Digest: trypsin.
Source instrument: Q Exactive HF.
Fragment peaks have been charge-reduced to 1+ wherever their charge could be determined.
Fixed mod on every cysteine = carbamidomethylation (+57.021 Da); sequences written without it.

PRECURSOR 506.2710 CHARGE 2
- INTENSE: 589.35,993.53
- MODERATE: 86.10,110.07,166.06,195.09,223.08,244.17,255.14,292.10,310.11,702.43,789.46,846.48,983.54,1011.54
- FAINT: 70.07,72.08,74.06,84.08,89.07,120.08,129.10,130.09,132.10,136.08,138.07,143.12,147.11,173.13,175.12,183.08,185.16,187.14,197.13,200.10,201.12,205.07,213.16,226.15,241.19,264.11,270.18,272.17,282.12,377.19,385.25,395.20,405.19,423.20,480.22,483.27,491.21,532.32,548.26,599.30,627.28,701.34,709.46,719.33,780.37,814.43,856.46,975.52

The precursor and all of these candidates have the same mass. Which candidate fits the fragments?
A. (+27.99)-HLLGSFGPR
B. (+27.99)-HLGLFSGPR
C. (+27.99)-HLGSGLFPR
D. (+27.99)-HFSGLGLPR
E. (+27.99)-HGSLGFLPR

Answer: E
The counts of b and y ions that match are 4 for A, 4 for B, 8 for C, 6 for D and 13 for E.

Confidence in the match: 90%
Assigned peaks: 589.35 = y_5, 1011.54 = p, 166.06 = b_1, 846.48 = y_8, 110.07 = Imm-H, 86.10 = Imm-L/I, 310.11 = b_3, 223.08 = b_2, 702.43 = y_6, 789.46 = y_7, 292.10 = b_3-H2O, 255.14 = y_2-NH3, 195.09 = a_2, 272.17 = y_2, 120.08 = Imm-F, 173.13 = int SL-CO, 405.19 = b_4-H2O, 175.12 = y_1, 70.07 = Imm-P, 138.07 = a_1, 532.32 = y_4, 282.12 = a_3, 205.07 = b_2-H2O, 480.22 = b_5, 385.25 = y_3, 395.20 = a_4, 423.20 = b_4, 201.12 = int SL